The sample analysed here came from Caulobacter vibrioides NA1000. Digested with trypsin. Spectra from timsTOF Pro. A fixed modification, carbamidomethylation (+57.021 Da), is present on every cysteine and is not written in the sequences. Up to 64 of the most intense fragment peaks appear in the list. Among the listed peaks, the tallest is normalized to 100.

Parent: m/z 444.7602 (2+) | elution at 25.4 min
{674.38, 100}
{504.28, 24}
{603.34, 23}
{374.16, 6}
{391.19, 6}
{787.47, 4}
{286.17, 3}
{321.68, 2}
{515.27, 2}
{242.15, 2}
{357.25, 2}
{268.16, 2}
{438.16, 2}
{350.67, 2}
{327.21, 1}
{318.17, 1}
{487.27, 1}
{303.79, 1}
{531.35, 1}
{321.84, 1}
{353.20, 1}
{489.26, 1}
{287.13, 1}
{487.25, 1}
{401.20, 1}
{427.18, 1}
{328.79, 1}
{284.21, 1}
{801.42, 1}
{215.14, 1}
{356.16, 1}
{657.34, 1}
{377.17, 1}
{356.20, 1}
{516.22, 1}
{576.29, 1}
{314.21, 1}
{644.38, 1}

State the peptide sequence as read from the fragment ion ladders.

The precursor has m/z 444.7602 and charge 2+, which gives a neutral mass of 887.506 Da.

y series, read from the C-terminus, starting from water plus a proton (19.018):
y? 391.19: +372.17 = a gap consistent with W + W
y? 504.28: +113.09 = L/I
y? 603.34: +99.06 = V
y? 674.38: +71.04 = A
y? 787.47: +113.09 = L/I
From the end of the y ladder to the whole peptide (MH+): 101.04 = T

The b series is read from the N-terminus and starts from a proton (1.007):
b2 215.14: +214.13 = a mass that would fit L/I + T
b3 286.17: +71.03 = A

Putting the steps together: TLAVL[gap 372.17]. This is not a full sequence. Read L as L or I.

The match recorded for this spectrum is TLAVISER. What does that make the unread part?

372.17: SER, 372.176 by calculation
Whole peptide: calculated 887.508 Da, measured 887.506.

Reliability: 99%
Fragment annotation: 215.14 -> b2 | 268.16 -> b3-18 | 286.17 -> b3 | 287.13 -> y2-17 | 374.16 -> y3-17 | 391.19 -> y3 | 487.25 -> y4-17 | 504.28 -> y4 | 603.34 -> y5 | 657.34 -> y6-17 | 674.38 -> y6 | 787.47 -> y7